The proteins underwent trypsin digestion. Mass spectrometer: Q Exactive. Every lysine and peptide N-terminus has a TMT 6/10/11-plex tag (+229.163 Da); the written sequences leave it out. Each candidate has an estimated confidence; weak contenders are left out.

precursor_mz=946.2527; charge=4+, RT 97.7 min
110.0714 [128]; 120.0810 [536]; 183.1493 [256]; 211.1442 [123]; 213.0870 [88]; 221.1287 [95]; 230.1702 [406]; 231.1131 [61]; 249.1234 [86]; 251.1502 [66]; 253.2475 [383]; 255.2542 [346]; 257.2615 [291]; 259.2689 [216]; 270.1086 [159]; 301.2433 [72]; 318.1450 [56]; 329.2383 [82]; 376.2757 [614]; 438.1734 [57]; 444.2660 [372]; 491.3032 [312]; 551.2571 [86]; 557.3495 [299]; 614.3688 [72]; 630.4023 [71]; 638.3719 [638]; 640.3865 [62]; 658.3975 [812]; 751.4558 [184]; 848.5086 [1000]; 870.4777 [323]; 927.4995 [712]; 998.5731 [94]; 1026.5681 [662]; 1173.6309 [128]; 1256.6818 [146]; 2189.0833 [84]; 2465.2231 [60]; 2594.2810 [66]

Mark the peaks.
848.51 (y5), 658.40 (b4), 927.50 (b7), 1026.57 (b8), 638.37 (y3), 376.28 (y1), 120.08 (imm(F)), 230.17 (whole tag), 444.27 (b2), 870.48 (b6), 491.30 (y2), 557.35 (b3), 183.15 (internal LP-CO), 751.46 (y4), 270.11 (internal PDG), 1256.68 (b10-H2O), 110.07 (imm(H)), 1173.63 (b9), 211.14 (internal LP), 221.13 (internal FT-CO), 998.57 (a8), 213.09 (internal PD), 249.12 (internal FT), 2189.08 (b20), 329.24 (b1), 301.24 (a1), 630.40 (a4), 251.15 (internal HL), 2594.28 (b23), 640.39 (b4-H2O), 231.11 (internal FT-H2O), 2465.22 (b22)

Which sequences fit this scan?
#1 VDLTPDGVFTFSATAGAGDHLYELNLPLFDK (0.99)

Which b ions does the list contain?
b1, b2, b3, b4, b6, b7, b8, b9, b20, b22 and b23.

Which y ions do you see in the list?
y1, y2, y3, y4 and y5.

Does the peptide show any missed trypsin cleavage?
It has none.